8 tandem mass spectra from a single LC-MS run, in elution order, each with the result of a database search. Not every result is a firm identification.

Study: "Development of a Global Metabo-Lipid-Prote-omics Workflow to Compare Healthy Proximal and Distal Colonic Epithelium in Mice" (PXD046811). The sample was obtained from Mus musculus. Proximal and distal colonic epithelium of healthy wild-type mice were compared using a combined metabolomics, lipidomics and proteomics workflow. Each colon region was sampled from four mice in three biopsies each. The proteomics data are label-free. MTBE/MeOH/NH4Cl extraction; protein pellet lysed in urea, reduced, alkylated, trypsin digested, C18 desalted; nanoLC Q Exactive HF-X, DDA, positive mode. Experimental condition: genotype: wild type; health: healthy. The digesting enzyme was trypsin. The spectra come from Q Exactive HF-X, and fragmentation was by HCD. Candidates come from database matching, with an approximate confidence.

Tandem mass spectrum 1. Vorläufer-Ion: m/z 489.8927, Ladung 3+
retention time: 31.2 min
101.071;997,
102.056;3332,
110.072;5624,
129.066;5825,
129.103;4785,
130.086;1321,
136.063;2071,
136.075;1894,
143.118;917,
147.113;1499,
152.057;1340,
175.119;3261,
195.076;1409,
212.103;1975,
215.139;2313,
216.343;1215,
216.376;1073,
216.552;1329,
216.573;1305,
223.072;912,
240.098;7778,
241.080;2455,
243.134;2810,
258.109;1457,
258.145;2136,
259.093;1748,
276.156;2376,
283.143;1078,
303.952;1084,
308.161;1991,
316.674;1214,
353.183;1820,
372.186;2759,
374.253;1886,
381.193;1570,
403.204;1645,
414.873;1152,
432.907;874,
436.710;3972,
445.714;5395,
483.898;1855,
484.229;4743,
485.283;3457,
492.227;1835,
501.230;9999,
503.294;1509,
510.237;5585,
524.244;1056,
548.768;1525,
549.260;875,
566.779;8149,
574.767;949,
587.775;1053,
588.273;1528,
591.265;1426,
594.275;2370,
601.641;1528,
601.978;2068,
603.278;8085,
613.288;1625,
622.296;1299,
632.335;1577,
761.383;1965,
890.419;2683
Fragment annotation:
mz,ion
501.230,y8-18(2+)
510.237,y8(2+)
445.714,y7(2+)
436.710,y7-18(2+)
485.283,y4-18
102.056,Imm-E
175.119,y1
372.186,y6-18(2+)
890.419,y7
308.161,y5-17(2+)
761.383,y6
374.253,y3
632.335,y5
381.193,y6(2+)
503.294,y4
622.296,y10-18(2+)
316.674,y5(2+)
574.767,y9(2+)
Interpretation: GM[Oxidation]LQ[Deamidated]EEEEEAKR as its M+2 isotope
P(correct): 0.60
Close rivals: GM[Oxidation]LQEEEEEAKR as its M+3 isotope (prob. 0.30)
A deamidated peptide is hard to tell from a heavier isotope of the unmodified one.

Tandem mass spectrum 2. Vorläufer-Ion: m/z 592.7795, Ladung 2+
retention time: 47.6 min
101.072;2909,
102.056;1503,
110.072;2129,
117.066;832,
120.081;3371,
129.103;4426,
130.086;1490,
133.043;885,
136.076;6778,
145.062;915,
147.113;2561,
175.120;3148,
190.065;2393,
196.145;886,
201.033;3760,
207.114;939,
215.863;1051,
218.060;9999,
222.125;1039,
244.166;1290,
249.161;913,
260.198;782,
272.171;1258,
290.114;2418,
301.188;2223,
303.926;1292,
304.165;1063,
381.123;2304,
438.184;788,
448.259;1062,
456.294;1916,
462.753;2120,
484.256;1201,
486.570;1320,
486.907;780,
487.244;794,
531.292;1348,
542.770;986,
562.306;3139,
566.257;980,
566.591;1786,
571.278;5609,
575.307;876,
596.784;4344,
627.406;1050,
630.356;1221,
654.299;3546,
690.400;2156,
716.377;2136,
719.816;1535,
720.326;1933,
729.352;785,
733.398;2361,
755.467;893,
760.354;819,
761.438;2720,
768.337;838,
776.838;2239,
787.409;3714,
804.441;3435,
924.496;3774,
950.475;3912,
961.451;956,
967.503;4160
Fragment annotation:
mz,ion
218.060,b2
136.076,Imm-Y
129.103,y1-18
967.503,y8
950.475,y8-17
787.409,y7-17
804.441,y7
120.081,Imm-F
562.306,y5
147.113,y1
190.065,a2
733.398,y6
381.123,b3
301.188,y3
716.377,y6-17
130.086,y1-17
244.166,y2
484.256,y8(2+)
448.259,y4
133.043,Imm-C(cam)
Interpretation: GC[Carbamidomethyl]YAK[Carbamyl]NFGPK
P(correct): 0.90
Close rivals: none found
Precursor error: +0.0 ppm

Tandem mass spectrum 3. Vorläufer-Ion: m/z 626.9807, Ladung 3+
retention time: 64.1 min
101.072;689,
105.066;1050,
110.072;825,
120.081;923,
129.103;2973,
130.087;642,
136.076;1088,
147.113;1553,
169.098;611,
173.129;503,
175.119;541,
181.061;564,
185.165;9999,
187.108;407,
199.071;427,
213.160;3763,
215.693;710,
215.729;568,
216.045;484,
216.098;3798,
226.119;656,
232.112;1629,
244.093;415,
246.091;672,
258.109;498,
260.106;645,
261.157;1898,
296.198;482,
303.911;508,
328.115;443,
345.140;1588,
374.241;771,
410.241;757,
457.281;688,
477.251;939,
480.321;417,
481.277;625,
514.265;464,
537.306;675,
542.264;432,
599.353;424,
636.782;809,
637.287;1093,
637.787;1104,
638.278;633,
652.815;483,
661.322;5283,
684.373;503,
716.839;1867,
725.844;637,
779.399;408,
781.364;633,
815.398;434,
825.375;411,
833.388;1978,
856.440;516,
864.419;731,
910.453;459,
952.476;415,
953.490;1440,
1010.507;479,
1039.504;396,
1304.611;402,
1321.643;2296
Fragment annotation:
mz,ion
185.165,a2
661.322,y11(2+)
216.098,int(SQ)
213.160,b2
129.103,y1-18
1321.643,y11
833.388,y14(2+)
261.157,y2
716.839,y12-18(2+)
345.140,int(SQE)
147.113,y1
136.076,Imm-Y
120.081,Imm-F
110.072,Imm-H
374.241,y3
410.241,b4-18
101.072,Imm-Q
537.306,y4
130.087,y1-17
725.844,y12(2+)
781.364,y13-17(2+)
169.098,int(PA)
684.373,y5
258.109,int(QE)
652.815,y11-17(2+)
952.476,y7
187.108,int(VS)
1304.611,y11-17
1039.504,y8
Interpretation: IVSQEPANSHMFYLNK as its M+1 isotope
P(correct): 0.99
Close rivals: none found

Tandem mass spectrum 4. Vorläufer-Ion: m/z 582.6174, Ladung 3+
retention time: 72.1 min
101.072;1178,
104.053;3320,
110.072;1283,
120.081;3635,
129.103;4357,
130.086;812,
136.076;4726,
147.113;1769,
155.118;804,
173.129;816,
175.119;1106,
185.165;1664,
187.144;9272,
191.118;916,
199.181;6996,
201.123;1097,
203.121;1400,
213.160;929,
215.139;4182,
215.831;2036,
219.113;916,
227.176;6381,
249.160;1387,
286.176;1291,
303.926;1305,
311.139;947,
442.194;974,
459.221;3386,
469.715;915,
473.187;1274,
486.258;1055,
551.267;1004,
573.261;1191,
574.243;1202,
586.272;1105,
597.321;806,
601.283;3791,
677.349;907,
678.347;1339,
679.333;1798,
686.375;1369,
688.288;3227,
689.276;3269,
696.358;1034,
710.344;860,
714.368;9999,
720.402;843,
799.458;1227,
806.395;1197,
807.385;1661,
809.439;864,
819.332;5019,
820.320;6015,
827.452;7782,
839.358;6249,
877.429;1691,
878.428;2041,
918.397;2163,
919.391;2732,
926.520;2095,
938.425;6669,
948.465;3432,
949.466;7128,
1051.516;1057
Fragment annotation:
mz,ion
714.368,b6
827.452,b7
820.320,y7
129.103,y1-18
601.283,b5
459.221,y4
104.053,Imm-M
689.276,y6
919.391,y8
926.520,b8
147.113,y1
686.375,a6
473.187,int(LEDD)
799.458,a7
574.243,y5
101.072,Imm-Q
486.258,b4
696.358,b6-18
442.194,y4-17
809.439,b7-18
130.086,y1-17
Interpretation: KLEDDILVMDDQN[Ammonia-loss]SK
P(correct): 0.45
Close rivals: KLEDDILVMDDQ[Ammonia-loss]NSK (prob. 0.30)
Positional isomers that this scan does not fully resolve.

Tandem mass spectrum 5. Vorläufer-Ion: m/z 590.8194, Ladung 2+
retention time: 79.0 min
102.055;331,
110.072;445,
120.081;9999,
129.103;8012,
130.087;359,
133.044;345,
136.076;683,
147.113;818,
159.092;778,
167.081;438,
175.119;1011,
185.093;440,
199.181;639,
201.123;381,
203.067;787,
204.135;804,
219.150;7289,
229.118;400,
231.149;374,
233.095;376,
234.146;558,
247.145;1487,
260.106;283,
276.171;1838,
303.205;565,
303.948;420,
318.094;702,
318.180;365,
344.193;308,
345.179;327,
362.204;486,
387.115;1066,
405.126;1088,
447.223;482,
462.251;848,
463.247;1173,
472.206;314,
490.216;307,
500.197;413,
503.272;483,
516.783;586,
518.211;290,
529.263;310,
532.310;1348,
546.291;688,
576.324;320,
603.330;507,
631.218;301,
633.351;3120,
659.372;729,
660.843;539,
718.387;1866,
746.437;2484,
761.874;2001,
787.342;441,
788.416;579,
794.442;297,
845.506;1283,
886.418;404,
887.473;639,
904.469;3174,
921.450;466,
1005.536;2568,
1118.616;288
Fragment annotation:
mz,ion
120.081,Imm-F
129.103,y1-18
904.469,y7
718.387,y6
276.171,b2
532.310,y5
462.251,b3
147.113,y1
159.092,Imm-W
516.783,y8(2+)
234.146,y2
362.204,y3
130.087,y1-17
345.179,y3-17
344.193,y3-18
Interpretation: FKWWGLQSK as its M+1 isotope
P(correct): 0.99
Close rivals: none found

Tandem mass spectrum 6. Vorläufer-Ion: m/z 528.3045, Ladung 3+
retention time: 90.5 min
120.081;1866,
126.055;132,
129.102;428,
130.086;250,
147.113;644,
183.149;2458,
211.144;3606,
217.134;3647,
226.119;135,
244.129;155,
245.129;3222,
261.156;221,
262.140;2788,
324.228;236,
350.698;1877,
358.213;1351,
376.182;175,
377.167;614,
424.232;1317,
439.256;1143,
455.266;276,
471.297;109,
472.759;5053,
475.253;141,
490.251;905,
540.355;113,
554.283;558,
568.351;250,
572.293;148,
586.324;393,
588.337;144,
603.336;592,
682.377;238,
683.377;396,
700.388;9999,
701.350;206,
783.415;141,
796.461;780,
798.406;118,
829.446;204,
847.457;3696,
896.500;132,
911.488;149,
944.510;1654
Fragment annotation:
mz,ion
147.113,y1
129.102,y1-18
130.086,y1-17
261.156,y2
376.182,y3
244.129,y2-17
588.337,y5
783.415,b7
475.253,y4
896.500,b8
Interpretation: GLQHLYALVLVN[Deamidated]NK
P(correct): 0.45
Close rivals: GLQHLYALVLVNN[Deamidated]K (prob. 0.45)
Positional isomers that this scan does not fully resolve.

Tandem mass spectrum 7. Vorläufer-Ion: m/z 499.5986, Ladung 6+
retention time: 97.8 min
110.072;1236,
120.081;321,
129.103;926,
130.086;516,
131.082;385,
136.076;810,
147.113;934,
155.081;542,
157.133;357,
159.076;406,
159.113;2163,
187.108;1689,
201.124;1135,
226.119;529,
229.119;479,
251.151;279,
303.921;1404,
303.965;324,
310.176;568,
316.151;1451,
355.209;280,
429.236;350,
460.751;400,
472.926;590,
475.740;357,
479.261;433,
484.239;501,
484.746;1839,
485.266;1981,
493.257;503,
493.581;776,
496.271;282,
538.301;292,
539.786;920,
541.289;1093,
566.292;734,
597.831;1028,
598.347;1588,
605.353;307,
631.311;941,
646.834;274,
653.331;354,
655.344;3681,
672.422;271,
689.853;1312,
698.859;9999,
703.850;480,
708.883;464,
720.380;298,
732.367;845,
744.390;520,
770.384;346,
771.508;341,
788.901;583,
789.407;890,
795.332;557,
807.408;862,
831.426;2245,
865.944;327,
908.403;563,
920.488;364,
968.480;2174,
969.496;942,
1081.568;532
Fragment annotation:
mz,ion
485.266,b5
316.151,int(LSD)
110.072,Imm-H
147.113,y1
129.103,y1-18
539.786,y10(2+)
789.407,y7-18
807.408,y7
732.367,b15(2+)
472.926,y14(3+)
788.901,b16(2+)
226.119,int(PGA)
130.086,y1-17
708.883,y14(2+)
460.751,y8(2+)
920.488,y8
429.236,int(LSDL)
865.944,b18(2+)
605.353,y5
720.380,y6
496.271,y9(2+)
355.209,y3
Interpretation: KVADALAN[Deamidated]AAGHLDDLPGALSALSDLHAHK
P(correct): 0.80
Close rivals: none found

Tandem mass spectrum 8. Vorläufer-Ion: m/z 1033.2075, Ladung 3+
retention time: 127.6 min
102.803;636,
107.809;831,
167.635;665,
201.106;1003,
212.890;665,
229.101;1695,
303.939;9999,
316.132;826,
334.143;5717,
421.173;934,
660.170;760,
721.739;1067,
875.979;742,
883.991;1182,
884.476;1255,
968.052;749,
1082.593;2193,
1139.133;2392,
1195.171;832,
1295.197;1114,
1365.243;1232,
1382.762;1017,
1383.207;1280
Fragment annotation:
mz,ion
334.143,y3
883.991,b16(2+)
1295.197,b24(2+)
421.173,y4
1195.171,b22(2+)
316.132,y3-18
968.052,b18(2+)
Interpretation: DSVPKEHILPSLSHLLPALDLLEASSPMS as its M+1 isotope
P(correct): 0.60
Close rivals: none found